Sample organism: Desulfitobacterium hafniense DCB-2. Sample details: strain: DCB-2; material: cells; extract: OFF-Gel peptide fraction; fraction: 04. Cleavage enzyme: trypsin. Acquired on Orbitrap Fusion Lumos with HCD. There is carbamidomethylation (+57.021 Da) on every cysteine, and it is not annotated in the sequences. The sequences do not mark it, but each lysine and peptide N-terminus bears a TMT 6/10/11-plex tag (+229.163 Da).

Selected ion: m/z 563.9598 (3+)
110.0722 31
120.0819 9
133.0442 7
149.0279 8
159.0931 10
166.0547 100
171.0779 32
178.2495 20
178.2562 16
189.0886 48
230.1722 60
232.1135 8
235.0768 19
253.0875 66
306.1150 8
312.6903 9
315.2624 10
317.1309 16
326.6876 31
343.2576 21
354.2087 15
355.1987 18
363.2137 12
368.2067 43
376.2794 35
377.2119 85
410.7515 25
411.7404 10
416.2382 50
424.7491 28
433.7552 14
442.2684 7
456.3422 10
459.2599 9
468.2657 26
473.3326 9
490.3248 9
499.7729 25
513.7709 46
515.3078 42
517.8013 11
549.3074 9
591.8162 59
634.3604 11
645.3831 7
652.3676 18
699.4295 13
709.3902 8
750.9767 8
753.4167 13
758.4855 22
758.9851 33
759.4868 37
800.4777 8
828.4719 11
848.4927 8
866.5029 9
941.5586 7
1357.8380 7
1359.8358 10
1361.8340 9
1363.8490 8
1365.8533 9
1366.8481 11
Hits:
1. ADVHTICVGLAASM[+15.9949] 0.99
Modified residues: oxidation on M14
Error: +8.7 ppm
Intensity explained: 58%
Bond coverage: 9 of 13
Species: Desulfitobacterium hafniense
Neutral mass: 1688.858 Da
Specificity: one end was not made by the enzyme
Interpreted peaks: 166.0547: y1; 377.2119: b5^2; 253.0875: y2; 230.1722: whole tag; 591.8162: b9^2; 416.2382: b2; 189.0886: y2-CH4SO; 513.7709: b7^2; 368.2067: b5-H2O^2; 515.3078: b3; 326.6876: b4^2; 110.0722: immonium H; 424.7491: b6-H2O^2; 235.0768: y2-H2O; 652.3676: b4; 317.1309: int(CVG); 433.7552: b6^2; 753.4167: b5; 634.3604: b4-H2O; 866.5029: b6; 306.1150: y3-H2O; 848.4927: b6-H2O; 133.0442: immonium C(cam)